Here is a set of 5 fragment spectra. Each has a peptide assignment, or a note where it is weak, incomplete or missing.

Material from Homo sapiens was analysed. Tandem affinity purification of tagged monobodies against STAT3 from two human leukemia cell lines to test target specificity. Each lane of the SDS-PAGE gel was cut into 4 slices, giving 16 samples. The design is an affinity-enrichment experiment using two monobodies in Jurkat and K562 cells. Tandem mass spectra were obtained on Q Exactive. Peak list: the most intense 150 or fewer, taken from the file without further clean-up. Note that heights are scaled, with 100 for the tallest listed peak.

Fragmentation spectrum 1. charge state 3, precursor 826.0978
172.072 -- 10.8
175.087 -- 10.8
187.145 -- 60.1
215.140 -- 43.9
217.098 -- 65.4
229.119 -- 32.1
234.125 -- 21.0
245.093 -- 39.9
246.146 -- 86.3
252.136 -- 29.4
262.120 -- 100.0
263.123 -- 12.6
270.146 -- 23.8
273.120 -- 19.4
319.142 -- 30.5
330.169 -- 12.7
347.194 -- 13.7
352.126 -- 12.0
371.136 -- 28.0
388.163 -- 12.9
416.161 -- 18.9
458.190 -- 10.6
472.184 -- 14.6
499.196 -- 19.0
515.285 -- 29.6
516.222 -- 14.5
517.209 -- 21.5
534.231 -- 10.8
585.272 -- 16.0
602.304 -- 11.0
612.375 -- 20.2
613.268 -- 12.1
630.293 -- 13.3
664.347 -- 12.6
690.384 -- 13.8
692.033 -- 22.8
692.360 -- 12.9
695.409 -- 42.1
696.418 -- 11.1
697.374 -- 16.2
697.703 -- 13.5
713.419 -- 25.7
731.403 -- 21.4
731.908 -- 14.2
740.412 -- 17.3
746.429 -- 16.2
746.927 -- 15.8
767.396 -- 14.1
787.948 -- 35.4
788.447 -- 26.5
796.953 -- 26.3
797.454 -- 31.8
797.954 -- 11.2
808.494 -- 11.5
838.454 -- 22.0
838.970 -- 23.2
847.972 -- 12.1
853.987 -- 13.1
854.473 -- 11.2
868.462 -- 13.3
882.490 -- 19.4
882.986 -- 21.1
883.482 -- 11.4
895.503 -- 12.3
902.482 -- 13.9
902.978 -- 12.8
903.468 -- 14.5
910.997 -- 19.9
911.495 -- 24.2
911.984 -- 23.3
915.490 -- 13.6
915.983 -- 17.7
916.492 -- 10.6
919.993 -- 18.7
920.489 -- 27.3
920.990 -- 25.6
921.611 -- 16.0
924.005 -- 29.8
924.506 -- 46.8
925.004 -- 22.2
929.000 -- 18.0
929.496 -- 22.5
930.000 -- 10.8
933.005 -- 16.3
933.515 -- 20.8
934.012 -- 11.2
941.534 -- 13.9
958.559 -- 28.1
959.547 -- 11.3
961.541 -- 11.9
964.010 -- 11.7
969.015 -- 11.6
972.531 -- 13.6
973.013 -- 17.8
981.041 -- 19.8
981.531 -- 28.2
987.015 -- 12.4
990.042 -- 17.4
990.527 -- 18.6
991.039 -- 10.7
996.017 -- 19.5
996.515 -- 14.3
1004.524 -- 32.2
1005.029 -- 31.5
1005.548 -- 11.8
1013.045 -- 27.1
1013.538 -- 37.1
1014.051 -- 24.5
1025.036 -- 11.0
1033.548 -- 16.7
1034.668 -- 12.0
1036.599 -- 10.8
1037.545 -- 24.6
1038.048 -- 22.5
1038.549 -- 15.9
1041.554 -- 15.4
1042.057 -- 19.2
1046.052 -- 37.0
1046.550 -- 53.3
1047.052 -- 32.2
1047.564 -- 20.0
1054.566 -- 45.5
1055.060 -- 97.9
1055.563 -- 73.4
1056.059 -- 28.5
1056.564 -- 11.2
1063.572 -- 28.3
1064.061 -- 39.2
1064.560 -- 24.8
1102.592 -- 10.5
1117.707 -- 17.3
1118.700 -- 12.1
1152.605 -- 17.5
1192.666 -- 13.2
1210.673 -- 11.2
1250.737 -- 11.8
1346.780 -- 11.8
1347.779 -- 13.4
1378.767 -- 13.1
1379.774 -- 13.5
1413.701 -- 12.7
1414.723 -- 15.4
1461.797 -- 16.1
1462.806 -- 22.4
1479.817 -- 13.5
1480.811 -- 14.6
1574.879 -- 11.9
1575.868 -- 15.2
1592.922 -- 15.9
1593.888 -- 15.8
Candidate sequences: no confident match
Neutral mass: 2475.272 Da

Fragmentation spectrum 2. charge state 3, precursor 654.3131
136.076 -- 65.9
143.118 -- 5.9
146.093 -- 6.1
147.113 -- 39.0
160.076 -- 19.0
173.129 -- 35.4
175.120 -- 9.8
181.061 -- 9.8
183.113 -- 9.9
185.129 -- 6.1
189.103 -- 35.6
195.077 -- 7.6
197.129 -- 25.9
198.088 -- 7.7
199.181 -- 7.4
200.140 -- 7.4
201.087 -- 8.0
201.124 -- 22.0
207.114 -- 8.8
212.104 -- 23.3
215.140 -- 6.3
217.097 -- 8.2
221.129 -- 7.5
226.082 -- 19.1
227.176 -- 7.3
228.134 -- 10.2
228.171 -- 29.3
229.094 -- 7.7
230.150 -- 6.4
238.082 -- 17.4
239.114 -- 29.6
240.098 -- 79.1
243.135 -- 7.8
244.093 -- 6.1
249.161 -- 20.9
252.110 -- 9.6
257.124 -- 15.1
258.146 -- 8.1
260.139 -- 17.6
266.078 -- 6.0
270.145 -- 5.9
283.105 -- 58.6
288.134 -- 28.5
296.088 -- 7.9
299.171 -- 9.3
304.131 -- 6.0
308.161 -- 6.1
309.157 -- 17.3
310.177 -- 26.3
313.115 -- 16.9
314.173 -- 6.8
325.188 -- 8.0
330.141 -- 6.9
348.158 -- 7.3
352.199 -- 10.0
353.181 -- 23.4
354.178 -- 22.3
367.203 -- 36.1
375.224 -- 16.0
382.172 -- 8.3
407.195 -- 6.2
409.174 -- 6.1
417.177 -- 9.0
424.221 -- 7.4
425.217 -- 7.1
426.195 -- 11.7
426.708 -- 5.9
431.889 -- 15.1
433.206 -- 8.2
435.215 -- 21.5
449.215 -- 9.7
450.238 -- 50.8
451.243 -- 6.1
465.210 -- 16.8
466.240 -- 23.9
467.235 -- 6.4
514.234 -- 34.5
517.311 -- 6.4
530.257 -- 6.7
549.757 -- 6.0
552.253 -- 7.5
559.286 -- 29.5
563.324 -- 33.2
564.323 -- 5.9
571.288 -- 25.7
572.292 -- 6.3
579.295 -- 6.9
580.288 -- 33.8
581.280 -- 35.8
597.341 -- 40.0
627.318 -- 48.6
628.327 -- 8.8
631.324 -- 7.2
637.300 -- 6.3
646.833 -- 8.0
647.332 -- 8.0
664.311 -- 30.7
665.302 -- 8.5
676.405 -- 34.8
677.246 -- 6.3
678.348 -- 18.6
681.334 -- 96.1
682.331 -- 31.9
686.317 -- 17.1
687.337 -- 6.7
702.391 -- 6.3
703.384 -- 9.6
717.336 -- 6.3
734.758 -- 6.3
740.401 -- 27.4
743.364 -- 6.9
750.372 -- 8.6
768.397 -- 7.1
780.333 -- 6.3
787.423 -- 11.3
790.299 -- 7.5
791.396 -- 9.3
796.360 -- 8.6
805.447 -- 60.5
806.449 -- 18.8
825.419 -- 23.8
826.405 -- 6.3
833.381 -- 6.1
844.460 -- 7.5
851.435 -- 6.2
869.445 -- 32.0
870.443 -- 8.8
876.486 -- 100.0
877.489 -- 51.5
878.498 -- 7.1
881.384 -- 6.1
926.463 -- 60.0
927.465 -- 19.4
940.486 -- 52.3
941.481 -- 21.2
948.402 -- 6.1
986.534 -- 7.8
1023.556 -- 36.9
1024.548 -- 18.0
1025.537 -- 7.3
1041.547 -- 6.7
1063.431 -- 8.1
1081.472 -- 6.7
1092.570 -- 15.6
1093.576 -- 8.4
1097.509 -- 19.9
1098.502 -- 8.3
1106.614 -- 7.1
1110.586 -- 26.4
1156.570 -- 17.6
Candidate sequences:
1) [Acetyl]-QQLNNM[Oxidation]SFAEIIM[Oxidation]GYK [firm, 99%]
Precursor mass error: +5.3 ppm; Backbone bonds with an ion: 8 of 15; Neutral mass: 1959.917 Da
Peaks accounted for: Imm-Y = 136.08 | y1+ = 147.11 | y2+ = 310.18 | y3+ = 367.20 | y7-NH3++ = 426.71 | y4-CH4SO+ = 450.24 | y4-CH4SO+ isotope = 451.24 | y4+ = 514.23 | y5-CH4SO+ = 563.32 | y5-CH4SO+ isotope = 564.32 | y5+ = 627.32 | y5+ isotope = 628.33 | y6-CH4SO+ = 676.41 | y6+ = 740.40 | y7-CH4SO+ = 805.45 | y7-CH4SO+ isotope = 806.45 | y7-H2O+ = 851.44 | y7+ = 869.45 | y7+ isotope = 870.44 | y8-CH4SO+ = 876.49 | y8-CH4SO+ isotope = 877.49 | y8-CH4SO+ 2nd isotope = 878.50 | y8+ = 940.49 | y8+ isotope = 941.48 | y9-CH4SO+ = 1023.56 | y9-CH4SO+ isotope = 1024.55 | y9-CH4SO+ 2nd isotope = 1025.54 | y10-CH4SO+ = 1110.59 | y10-H2O+ = 1156.57

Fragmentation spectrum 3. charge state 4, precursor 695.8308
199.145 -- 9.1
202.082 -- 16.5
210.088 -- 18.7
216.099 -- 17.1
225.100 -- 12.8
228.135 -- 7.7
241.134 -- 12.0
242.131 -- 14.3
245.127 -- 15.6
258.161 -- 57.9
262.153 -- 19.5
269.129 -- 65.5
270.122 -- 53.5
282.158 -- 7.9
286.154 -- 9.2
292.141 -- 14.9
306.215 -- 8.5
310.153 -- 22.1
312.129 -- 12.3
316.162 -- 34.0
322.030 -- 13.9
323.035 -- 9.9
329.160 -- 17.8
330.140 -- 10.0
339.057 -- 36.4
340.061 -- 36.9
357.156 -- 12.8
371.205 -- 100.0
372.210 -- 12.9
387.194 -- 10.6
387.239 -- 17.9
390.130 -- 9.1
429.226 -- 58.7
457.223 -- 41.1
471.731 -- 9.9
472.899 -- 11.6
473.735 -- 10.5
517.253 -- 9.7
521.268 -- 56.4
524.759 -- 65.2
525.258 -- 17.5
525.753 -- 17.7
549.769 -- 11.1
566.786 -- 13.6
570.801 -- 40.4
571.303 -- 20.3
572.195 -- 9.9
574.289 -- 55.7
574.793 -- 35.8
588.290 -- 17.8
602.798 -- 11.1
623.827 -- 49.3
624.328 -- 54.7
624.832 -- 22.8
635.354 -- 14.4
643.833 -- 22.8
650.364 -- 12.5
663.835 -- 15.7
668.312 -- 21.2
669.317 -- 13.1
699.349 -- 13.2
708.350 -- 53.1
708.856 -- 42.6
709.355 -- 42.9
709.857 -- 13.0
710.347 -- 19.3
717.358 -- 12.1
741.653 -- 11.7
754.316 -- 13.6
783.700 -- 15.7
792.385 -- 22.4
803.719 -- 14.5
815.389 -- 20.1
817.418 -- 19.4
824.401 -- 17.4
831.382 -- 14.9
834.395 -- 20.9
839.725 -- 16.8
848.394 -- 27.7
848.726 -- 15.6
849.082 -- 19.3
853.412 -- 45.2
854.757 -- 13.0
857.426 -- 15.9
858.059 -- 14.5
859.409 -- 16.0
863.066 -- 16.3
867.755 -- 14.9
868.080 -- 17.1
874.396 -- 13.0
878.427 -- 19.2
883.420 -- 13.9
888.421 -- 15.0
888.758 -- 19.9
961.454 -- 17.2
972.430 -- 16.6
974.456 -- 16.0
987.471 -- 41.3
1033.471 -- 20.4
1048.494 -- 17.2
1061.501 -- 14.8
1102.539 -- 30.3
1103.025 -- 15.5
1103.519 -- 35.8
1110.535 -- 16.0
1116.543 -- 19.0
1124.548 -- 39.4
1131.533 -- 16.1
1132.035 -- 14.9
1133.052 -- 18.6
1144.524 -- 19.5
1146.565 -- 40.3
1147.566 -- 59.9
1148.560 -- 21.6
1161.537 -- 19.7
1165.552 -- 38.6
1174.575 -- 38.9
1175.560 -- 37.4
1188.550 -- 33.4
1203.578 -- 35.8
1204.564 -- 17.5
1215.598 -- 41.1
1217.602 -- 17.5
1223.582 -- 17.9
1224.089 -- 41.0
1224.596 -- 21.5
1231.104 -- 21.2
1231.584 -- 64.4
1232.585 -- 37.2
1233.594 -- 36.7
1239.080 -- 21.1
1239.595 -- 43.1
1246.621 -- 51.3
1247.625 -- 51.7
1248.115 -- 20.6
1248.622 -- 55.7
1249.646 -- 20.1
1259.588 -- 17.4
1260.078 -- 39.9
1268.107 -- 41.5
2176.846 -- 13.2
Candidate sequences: no peptide assigned
Neutral mass: 2779.294 Da

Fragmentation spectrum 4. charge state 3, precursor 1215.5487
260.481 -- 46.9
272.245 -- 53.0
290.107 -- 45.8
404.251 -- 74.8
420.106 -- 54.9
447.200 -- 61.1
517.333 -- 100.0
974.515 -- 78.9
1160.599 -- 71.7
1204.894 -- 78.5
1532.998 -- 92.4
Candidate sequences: unknown
Neutral mass: 3643.624 Da

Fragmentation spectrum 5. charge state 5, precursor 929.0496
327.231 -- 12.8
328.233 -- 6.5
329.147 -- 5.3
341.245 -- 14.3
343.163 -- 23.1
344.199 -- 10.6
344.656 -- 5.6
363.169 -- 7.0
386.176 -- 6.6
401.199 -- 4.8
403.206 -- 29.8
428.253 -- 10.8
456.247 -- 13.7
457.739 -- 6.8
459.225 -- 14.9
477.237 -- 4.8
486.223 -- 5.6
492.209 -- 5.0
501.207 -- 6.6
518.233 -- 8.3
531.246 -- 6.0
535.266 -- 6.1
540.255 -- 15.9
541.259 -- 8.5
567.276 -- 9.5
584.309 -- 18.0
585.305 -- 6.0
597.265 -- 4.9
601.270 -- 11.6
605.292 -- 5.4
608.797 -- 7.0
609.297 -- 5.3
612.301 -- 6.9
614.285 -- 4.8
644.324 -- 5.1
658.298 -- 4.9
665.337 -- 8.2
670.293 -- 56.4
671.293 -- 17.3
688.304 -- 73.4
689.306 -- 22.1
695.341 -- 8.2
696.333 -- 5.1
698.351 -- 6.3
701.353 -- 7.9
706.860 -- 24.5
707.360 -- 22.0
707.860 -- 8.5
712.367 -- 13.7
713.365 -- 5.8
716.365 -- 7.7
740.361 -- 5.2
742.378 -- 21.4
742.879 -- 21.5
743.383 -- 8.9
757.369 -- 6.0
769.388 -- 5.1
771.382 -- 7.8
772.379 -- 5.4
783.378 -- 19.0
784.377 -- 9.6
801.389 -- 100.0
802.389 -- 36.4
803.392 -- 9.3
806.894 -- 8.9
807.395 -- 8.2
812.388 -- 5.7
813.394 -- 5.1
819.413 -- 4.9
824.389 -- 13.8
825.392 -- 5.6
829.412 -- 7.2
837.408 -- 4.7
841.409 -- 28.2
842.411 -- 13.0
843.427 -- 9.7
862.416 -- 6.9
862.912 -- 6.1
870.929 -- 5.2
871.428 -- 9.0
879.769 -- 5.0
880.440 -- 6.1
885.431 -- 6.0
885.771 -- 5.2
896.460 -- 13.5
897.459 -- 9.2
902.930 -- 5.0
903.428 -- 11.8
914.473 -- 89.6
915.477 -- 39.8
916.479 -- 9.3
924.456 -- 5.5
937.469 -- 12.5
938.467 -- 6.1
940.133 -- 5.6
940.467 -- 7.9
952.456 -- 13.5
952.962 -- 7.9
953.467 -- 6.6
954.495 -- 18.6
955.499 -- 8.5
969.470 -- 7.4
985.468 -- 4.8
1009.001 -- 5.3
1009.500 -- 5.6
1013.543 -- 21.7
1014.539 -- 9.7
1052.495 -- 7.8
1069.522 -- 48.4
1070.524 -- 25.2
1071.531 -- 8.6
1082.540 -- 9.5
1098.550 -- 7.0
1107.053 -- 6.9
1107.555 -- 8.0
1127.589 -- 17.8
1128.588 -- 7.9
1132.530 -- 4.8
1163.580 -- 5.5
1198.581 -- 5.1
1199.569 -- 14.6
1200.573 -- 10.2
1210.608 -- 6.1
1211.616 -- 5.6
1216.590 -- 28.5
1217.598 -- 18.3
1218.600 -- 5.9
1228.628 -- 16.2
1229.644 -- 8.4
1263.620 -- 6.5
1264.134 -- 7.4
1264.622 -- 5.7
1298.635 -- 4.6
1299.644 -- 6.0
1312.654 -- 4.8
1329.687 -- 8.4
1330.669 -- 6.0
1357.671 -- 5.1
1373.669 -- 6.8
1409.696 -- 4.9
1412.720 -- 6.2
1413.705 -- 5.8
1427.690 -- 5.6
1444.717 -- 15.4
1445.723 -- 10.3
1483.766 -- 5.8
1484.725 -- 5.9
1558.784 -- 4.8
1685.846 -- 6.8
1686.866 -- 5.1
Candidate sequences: not identified
Neutral mass: 4640.212 Da